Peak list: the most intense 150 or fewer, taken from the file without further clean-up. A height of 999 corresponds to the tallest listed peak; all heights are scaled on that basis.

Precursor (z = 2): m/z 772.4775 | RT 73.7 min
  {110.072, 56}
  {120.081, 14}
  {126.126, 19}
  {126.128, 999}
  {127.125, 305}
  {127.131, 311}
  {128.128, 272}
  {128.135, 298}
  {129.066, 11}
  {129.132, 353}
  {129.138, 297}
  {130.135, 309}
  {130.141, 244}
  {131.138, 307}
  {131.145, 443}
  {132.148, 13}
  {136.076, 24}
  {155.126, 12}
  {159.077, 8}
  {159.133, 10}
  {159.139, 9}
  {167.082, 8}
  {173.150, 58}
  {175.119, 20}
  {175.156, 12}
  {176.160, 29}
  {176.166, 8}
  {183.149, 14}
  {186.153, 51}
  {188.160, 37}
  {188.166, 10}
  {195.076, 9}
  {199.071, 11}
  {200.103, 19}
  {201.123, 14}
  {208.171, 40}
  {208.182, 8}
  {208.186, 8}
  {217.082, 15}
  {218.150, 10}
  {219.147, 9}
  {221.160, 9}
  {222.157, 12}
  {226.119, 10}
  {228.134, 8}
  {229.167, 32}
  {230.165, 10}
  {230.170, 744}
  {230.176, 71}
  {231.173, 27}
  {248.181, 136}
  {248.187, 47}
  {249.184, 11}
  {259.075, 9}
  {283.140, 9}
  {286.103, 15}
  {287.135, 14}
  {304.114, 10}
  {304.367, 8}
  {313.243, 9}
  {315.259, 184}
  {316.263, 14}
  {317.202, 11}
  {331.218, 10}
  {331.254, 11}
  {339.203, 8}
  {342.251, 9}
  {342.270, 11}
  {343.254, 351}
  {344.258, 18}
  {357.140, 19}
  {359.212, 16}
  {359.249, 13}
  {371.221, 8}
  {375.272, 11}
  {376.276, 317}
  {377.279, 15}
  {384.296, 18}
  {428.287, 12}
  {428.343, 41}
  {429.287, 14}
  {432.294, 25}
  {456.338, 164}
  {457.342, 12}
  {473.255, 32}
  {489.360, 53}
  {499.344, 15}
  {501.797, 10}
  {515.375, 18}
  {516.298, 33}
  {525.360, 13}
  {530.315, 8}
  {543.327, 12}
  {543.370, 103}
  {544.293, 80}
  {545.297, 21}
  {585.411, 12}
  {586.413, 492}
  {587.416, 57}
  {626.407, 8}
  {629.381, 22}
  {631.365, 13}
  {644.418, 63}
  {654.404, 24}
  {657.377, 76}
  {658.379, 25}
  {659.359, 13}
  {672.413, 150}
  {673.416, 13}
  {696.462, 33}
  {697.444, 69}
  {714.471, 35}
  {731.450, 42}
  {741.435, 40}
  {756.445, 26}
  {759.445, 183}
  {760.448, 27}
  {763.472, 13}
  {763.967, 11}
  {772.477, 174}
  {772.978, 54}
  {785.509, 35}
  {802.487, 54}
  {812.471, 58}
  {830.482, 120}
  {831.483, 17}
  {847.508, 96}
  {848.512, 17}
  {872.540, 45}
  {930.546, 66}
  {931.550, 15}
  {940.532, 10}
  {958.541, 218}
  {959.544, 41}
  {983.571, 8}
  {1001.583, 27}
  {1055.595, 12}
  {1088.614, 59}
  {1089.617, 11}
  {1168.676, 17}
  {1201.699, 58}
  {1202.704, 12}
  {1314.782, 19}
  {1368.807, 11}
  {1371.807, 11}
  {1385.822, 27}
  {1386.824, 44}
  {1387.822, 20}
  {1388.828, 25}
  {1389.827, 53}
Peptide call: [TMT6plex]-LLSESAQPLK[TMT6plex] (confident, 99%)
Mods: a TMT 6/10/11-plex tag on the N-terminus and a TMT 6/10/11-plex tag on K10 | Organism: Homo sapiens | Neutral mass: 1542.940 Da | Residues whose order the peaks leave open: none
Fragment annotation: 376.276 is y1, 489.360 is y2, 586.413 is y3, 714.471 is y4, 785.509 is y5, 872.540 is y6, 1001.583 is y7, 1088.614 is y8, 1201.699 is y9, 343.254 is b1, 456.338 is b2, 543.370 is b3, 672.413 is b4, 759.445 is b5, 830.482 is b6, 958.541 is b7, 1055.595 is b8, 1168.676 is b9, 359.249 is y1-NH3, 696.462 is y4-H2O, 697.444 is y4-NH3, 983.571 is y7-H2O, 525.360 is b3-H2O, 654.404 is b4-H2O, 741.435 is b5-H2O, 812.471 is b6-H2O, 940.532 is b7-H2O, 315.259 is a1, 428.343 is a2, 515.375 is a3, 644.418 is a4, 731.450 is a5, 802.487 is a6, 930.546 is a7, 763.472 is parent-H2O²⁺, 772.477 is parent²⁺, 159.077 is SA internal, 199.071 is SE-H2O internal, 200.103 is AQ internal, 201.123 is LS internal, 217.082 is SE internal, 226.119 is QP internal, 286.103 is SES-H2O internal, 287.135 is SAQ internal, 304.114 is SES internal, 339.203 is QPL internal, 230.170 is tag ion, 126.126 is reporter ion, 126.128 is reporter ion, 127.125 is reporter ion, 127.131 is reporter ion, 128.128 is reporter ion, 128.135 is reporter ion, 129.132 is reporter ion, 129.138 is reporter ion, 130.135 is reporter ion, 130.141 is reporter ion, 131.138 is reporter ion, 131.145 is reporter ion, 132.148 is reporter ion isotope, 231.173 is tag ion isotope, 316.263 is a1 isotope, 344.258 is b1 isotope, 377.279 is y1 isotope, 457.342 is b2 isotope, 587.416 is y3 isotope, 673.416 is b4 isotope, 760.448 is b5 isotope, 763.967 is parent-H2O²⁺ isotope, 772.978 is parent²⁺ isotope, 831.483 is b6 isotope, 931.550 is a7 isotope, 959.544 is b7 isotope, 1089.617 is y8 isotope, 1202.704 is y9 isotope

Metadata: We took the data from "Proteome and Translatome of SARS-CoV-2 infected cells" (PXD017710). The specimen is from Homo sapiens. Conditions of this sample: run type: fraction series; material: cells; fraction: 6. The protein sample was treated with trypsin for digestion. Instrument: Q Exactive HF (fragmentation by HCD).